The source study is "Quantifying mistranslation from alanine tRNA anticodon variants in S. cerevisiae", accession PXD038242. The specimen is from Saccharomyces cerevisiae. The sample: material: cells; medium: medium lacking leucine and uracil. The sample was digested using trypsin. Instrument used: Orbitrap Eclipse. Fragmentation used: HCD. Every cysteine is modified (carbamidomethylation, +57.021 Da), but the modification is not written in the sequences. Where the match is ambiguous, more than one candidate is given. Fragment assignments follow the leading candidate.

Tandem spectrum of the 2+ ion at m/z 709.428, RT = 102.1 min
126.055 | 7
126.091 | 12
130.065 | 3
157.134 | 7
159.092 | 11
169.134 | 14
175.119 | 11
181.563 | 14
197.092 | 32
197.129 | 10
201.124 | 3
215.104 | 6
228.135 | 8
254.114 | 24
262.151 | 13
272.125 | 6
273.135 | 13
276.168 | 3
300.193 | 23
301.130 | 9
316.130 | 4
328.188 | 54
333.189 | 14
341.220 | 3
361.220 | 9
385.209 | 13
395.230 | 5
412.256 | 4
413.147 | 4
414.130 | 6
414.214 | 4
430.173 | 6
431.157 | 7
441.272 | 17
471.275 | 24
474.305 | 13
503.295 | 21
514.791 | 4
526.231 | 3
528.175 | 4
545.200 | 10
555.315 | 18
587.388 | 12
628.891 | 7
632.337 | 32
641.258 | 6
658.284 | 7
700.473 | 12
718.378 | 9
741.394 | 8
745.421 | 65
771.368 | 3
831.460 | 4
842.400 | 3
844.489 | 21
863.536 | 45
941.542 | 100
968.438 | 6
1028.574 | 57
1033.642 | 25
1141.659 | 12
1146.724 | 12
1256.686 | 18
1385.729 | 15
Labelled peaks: 126.091 [immonium K(ac)-NH3], 175.119 [y1], 254.114 [b2-H2O], 262.151 [y2], 272.125 [b2], 300.193 [int. LVS], 361.220 [y3], 385.209 [b3], 412.256 [int. QLK[Acetyl]], 474.305 [y4], 555.315 [b4], 587.388 [y5], 628.891 [y10-H2O²⁺], 700.473 [y6], 718.378 [b5], 831.460 [b6], 863.536 [y7], 1033.642 [y8], 1146.724 [y9]
Top hit: [Acetyl]-TQLK[Acetyl]YLLLVSR
How sure: 0.99
Calculated monoisotopic mass: 1416.8341 Da; Share of listed intensity explained: 29%; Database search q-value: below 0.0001; Taxon: Saccharomyces cerevisiae; Precursor neutral mass: 1416.841 Da; Stretches of unproven order: T1-Q2